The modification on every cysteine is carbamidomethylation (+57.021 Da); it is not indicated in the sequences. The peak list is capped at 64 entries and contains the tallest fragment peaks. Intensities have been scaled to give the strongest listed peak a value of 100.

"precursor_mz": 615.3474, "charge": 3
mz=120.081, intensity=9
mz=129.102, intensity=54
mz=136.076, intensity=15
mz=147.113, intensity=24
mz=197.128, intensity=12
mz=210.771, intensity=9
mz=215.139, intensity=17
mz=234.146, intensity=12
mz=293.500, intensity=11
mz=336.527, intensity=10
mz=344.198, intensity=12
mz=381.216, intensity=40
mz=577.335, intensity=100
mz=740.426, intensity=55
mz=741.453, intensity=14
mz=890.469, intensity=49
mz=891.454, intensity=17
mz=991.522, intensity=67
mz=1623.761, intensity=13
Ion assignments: 147.11: y1 +K; 234.15: y2 +S; 381.22: y3 +F; 577.34: y5 +PV; 890.47: y8 +GQQ; 991.52: y9 +T; 740.43: b7; 129.10: y1-H2O; 344.20: y6-H2O²⁺; 197.13: int(PV); 215.14: int(LT); 120.08: imm. F
Top hit: AAKVLEQLTGQQPVFSK [highly likely, 90%]
PTMs: none; Chemical formula: C83H138N22O25; Monoisotopic mass: 1843.0203 Da; Precursor error: +0.0 ppm; Backbone bonds with an ion: 7 of 16; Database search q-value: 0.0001; Neutral mass: 1843.020 Da

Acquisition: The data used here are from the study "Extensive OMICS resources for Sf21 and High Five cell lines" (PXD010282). Species listed for the study: Spodoptera frugiperda and Trichoplusia ni. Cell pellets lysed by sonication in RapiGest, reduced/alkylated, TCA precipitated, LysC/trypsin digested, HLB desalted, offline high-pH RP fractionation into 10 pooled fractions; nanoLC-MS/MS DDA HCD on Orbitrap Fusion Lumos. Cleavage enzyme: trypsin. These are deconvoluted peaks, so an ion of higher charge, the precursor included, can appear at its 1+ m/z.